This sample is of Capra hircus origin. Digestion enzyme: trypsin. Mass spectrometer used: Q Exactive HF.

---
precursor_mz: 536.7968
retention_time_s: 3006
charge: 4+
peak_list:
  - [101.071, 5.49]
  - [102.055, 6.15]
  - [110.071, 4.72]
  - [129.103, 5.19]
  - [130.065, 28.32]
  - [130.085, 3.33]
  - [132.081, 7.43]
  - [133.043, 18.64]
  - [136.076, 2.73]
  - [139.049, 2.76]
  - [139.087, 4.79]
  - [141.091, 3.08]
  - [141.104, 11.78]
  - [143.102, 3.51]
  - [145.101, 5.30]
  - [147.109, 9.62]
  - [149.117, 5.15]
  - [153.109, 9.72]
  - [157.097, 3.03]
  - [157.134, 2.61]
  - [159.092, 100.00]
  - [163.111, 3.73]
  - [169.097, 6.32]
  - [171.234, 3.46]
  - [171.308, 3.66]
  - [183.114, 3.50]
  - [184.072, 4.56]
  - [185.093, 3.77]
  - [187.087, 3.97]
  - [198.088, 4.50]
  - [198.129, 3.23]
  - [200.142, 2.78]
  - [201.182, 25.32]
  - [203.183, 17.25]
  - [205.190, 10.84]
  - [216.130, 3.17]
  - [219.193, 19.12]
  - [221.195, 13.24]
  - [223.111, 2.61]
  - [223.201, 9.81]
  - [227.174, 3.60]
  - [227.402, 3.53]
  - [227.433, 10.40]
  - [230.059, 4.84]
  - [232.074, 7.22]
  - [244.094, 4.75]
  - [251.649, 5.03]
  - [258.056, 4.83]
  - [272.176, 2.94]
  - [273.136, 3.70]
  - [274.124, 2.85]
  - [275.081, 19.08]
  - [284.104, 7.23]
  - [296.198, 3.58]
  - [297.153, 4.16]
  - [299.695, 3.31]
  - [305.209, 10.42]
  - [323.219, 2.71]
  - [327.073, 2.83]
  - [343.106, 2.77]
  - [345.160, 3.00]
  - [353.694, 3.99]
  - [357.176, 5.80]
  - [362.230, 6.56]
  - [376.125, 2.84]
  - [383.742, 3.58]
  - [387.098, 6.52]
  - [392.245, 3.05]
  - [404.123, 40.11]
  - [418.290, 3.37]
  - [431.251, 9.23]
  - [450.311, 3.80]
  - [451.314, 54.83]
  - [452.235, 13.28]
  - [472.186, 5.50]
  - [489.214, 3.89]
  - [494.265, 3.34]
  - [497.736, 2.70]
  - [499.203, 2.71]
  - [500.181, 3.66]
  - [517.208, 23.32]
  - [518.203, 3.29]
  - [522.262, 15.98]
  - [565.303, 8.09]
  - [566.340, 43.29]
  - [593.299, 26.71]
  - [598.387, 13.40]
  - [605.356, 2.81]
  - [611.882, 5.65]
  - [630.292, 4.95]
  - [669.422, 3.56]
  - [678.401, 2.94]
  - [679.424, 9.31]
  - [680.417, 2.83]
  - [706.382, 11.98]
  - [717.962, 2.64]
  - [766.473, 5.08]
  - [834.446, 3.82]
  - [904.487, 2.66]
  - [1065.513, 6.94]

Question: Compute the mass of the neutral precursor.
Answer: It comes to 2143.158 Da, via (m/z − 1.00728) × 4.

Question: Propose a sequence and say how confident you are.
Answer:
1) [iTRAQ8plex]-GC[Carbamidomethyl]ALQC[Carbamidomethyl]AILSPAFK[iTRAQ8plex] (near certain)

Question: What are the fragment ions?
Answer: 101.071 [imm Q]; 133.043 [imm C(cam)]; 299.695 [y2++]; 305.209 [intact tag]; 362.230 [b1]; 383.742 [y4++]; 451.314 [y1]; 494.265 [a2]; 522.262 [b2]; 565.303 [a3]; 593.299 [b3]; 598.387 [y2]; 669.422 [y3]; 706.382 [b4]; 766.473 [y4]; 834.446 [b5]; 1065.513 [b7]

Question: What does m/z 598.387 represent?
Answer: That peak, m/z 598.387, is y2: the last 2 residues (FK), charge 1+.

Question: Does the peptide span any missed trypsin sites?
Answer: None present.

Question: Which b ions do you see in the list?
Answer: b1, b2, b3, b4, b5 and b7.

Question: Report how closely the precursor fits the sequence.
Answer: Taking 536.8009 as the calculated m/z, the error equals -7.6 ppm.